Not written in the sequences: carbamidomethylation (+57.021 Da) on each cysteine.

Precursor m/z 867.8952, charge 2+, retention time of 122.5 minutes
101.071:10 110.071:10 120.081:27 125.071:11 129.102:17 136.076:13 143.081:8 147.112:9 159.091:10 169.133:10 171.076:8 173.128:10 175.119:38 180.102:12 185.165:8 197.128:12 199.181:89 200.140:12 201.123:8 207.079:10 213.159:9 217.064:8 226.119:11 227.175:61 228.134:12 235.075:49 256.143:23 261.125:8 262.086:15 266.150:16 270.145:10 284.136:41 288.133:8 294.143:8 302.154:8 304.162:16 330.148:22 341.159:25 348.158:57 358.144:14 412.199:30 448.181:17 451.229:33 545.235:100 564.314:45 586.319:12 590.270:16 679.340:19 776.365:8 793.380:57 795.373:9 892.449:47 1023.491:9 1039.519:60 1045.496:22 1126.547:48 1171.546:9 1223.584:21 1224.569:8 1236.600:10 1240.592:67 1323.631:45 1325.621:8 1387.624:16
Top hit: M[+15.9949]SIM[+15.9949]NSFVNDIFER
Estimated confidence: almost certain, 99%
Mods: oxidation on M1 and oxidation on M4; Chemical formula: C74H115N19O25S2; Monoisotopic mass: 1733.7753 Da; Cleavages seen: 12 of 13; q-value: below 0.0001
Fragment ions:
101.071 10 unknown
110.071 10 unknown
120.081 27 imm(F)
125.071 11 unknown
129.102 17 unknown
136.076 13 unknown
143.081 8 unknown
147.112 9 unknown
159.091 10 unknown
169.133 10 unknown
171.076 8 b2-CH4SO
173.128 10 internal SI-CO
175.119 38 y1
180.102 12 unknown
185.165 8 unknown
197.128 12 unknown
199.181 89 unknown
200.140 12 unknown
201.123 8 internal SI
207.079 10 a2
213.159 9 unknown
217.064 8 b2-H2O
226.119 11 unknown
227.175 61 unknown
228.134 12 unknown
235.075 49 b2
256.143 23 unknown
261.125 8 internal IM[+15.9949]
262.086 15 internal M[+15.9949]N
266.150 16 unknown
270.145 10 unknown
284.136 41 unknown
288.133 8 unknown
294.143 8 unknown
302.154 8 unknown
304.162 16 y2
330.148 22 b3-H2O
341.159 25 unknown
348.158 57 b3
358.144 14 unknown
412.199 30 unknown
448.181 17 unknown
451.229 33 y3
545.235 100 b5-CH4SO
564.314 45 y4
586.319 12 unknown
590.270 16 unknown
679.340 19 y5
776.365 8 unknown
793.380 57 y6
795.373 9 unknown
892.449 47 y7
1023.491 9 unknown
1039.519 60 y8
1045.496 22 unknown
1126.547 48 y9
1171.546 9 unknown
1223.584 21 unknown
1224.569 8 unknown
1236.600 10 unknown
1240.592 67 y10
1323.631 45 y11-CH4SO
1325.621 8 unknown
1387.624 16 y11

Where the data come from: The sample was taken from Dreissena rostriformis bugensis. Conditions of this sample: material: digestive gland. For digestion, trypsin was used. Spectra from Q Exactive HF-X.